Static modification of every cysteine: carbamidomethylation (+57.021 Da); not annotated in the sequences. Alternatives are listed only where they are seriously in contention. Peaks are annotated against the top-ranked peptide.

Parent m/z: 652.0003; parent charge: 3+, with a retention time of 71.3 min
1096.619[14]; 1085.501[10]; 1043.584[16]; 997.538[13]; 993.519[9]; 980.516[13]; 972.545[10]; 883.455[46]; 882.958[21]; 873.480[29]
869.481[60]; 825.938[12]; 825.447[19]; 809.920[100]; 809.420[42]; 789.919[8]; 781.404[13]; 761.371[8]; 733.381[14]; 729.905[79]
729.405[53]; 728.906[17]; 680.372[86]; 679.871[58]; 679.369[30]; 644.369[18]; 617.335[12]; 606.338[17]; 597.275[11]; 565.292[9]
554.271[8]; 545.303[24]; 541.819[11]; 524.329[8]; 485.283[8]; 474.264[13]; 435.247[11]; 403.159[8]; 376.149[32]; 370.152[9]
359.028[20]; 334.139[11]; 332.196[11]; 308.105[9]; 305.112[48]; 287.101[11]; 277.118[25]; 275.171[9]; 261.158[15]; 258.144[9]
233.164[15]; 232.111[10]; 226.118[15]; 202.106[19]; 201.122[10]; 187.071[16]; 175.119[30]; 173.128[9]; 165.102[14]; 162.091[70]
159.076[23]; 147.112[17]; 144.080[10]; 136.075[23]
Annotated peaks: 147.112 y_1, 162.091 a_1, 258.144 y_2-NH3, 275.171 y_2, 277.118 a_2, 287.101 b_2-H2O, 305.112 b_2, 370.152 TMH internal, 376.149 b_3, 435.247 y_8(2+), 474.264 y_4, 545.303 y_5, 617.335 y_11(2+), 644.369 y_6, 733.381 y_13(2+), 781.404 y_14-NH3(2+), 789.919 y_14(2+), 825.447 y_15(2+), 869.481 y_8, 882.958 y_16(2+), 980.516 y_9-NH3, 997.538 y_9, 1085.501 b_9, 1096.619 y_10
Top hit: [Acetyl]-FDALTMHVQPQVAAQQK 0.80; else anything else 0.20
Measured neutral mass: 1952.979 Da

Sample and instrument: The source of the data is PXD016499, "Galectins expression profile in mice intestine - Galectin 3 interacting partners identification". Sample from Mus musculus. The sample: strain: C57BL/6; material: jejunum enterocytes. The digest was prepared with trypsin. Fragmentation by HCD.